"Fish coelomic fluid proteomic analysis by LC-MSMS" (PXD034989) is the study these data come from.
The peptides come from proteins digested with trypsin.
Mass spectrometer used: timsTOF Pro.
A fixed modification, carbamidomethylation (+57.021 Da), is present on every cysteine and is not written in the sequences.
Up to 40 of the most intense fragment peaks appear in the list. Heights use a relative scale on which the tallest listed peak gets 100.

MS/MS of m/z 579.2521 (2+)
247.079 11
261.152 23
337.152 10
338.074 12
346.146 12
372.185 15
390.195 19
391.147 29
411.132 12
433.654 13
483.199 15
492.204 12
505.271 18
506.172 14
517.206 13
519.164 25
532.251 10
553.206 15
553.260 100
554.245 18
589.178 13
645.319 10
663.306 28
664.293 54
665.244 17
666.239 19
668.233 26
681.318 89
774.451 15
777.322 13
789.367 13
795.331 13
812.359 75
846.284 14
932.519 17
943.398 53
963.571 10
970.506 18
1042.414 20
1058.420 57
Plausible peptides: {"VDMMQYENK": "very strong, 99%"}
PTMs: none; Molecular formula: C48H76N12O17S2; Theoretical neutral mass: 1156.4893 Da; Precursor mass error: +0.3 ppm; Matched intensity: 60%; Backbone bonds with an ion: 7 of 8; Protein: Coagulation factor XIII, A1 polypeptide a, tandem duplicate 1 (A0A8C7Q0S1); Position in protein: 59-67; Measured neutral mass: 1156.490 Da; Order not shown by the fragments: N8-K9
Peak labels: 261.152 = y2, 346.146 = b3, 372.185 = y3-18, 390.195 = y3, 391.147 = internal-MMQ, 506.172 = internal-DMMQ, 553.260 = y4, 663.306 = y5-18, 664.293 = y5-17, 681.318 = y5, 795.331 = y6-17, 812.359 = y6, 943.398 = y7, 1058.420 = y8